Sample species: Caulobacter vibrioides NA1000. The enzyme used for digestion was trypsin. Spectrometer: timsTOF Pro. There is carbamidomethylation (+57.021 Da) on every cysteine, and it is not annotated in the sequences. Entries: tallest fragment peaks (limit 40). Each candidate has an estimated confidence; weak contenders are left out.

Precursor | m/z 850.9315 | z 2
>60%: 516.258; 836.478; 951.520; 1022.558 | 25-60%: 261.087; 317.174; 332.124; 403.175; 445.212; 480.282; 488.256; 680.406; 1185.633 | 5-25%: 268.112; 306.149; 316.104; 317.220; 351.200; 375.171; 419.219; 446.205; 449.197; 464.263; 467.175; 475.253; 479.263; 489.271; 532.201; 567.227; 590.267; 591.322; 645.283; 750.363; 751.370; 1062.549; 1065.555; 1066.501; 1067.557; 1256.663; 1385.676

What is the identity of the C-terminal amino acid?
K (lysine).

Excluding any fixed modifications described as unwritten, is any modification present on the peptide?
Negative.

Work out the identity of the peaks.
317.220 is y3 | 480.282 is y4 | 680.406 is y6 | 836.478 is y8 | 951.520 is y9 | 1022.558 is y10 | 1185.633 is y11 | 1256.663 is y12 | 1385.676 is y13 | 445.212 is b4 | 516.258 is b5 | 750.363 is b7 | 488.256 is a5 | 306.149 is internal AYA

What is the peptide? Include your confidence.
AIMEAYADGVSLYVAK
Confidence in the match: 99%

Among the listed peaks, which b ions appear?
b4, b5 and b7.

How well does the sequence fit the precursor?
Calc. m/z 850.9318, error -0.4 ppm.

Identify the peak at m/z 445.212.
Peak m/z 445.212 -> b4: the first 4 residues (AIME), charge 1+.

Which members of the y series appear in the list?
y3, y4, y6, y8, y9, y10, y11, y12 and y13.